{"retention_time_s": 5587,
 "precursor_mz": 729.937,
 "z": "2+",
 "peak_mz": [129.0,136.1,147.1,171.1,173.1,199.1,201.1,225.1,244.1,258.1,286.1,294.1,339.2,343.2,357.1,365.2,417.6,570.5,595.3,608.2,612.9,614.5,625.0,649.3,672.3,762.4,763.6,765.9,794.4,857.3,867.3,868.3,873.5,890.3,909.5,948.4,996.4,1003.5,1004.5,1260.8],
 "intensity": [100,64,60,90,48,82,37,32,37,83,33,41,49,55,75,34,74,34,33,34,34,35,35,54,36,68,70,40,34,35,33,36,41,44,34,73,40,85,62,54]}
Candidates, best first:
#1 VVSAVLQLGNIAFK | 99%
Mods: none | Theoretical neutral mass: 1457.8606 Da | Matched intensity: 50% | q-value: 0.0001 | Observed mass: 1457.859 Da | Order taken from the database: G9-I11
Fragment assignments: [(147.1, "y(1)"), (294.1, "y(2)"), (365.2, "y(3)"), (649.3, "y(6)"), (762.4, "y(7)"), (890.3, "y(8)"), (1003.5, "y(9)"), (1260.8, "y(12)"), (199.1, "b(2)"), (286.1, "b(3)"), (357.1, "b(4)"), (129.0, "y(1)-H2O"), (339.2, "b(4)-H2O"), (171.1, "a(2)"), (258.1, "a(3)"), (1004.5, "y(9) 13C")]

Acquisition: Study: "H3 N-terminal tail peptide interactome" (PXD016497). This sample is of Xenopus laevis origin. Conditions of this sample: material: egg extract; extract: biotinylated H3.3 N-terminal tail peptide pull-down, streptavidin beads. The proteins were cleaved with trypsin. Data were collected with HCD fragmentation on Orbitrap Fusion. Fragment m/z values are accurate only to about 0.5.